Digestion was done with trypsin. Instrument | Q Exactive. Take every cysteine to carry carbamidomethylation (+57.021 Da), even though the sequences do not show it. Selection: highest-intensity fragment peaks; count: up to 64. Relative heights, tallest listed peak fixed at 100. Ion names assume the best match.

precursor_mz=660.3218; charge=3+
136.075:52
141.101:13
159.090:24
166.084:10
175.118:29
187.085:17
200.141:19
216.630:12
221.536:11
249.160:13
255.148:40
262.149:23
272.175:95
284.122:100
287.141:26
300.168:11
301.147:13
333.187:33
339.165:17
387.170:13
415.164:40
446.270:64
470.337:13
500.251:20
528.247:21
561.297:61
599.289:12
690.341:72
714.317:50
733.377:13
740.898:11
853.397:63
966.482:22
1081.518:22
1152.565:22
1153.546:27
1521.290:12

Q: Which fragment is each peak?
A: 175.118 y1; 262.149 y2; 333.187 y3; 446.270 y4; 561.297 y5; 690.341 y6; 853.397 y7; 966.482 y8; 1081.518 y9; 1152.565 y10; 528.247 y14^3; 300.168 b2; 714.317 b6; 272.175 a2; 284.122 PAD internal; 415.164 PADM internal; 136.075 imm(Y); 159.090 imm(W)

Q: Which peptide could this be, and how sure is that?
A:
- WIPADMIADLYEDLASR 99%